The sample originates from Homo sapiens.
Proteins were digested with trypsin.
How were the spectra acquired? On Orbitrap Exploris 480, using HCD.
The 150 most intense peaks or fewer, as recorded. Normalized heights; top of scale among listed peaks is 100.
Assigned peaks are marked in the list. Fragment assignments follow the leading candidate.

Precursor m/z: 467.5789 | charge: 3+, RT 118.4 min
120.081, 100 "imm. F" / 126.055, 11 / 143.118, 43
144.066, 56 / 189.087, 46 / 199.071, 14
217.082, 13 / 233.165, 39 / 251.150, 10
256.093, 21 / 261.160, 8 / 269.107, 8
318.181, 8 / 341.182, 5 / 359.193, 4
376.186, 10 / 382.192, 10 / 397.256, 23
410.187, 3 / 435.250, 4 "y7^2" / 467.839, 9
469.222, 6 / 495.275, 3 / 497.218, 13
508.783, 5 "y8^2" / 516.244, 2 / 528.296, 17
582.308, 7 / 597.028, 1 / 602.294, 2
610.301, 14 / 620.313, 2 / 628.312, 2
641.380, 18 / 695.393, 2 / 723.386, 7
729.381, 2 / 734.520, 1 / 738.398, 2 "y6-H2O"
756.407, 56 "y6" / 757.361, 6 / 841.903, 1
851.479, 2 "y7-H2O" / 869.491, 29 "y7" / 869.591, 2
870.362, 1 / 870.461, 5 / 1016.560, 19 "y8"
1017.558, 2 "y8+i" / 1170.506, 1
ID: (+42.01)-WGVFLLYVSM(+15.99)K (prob. 0.65); else another sequence or form (prob. 0.35)
Neutral mass: 1399.715 Da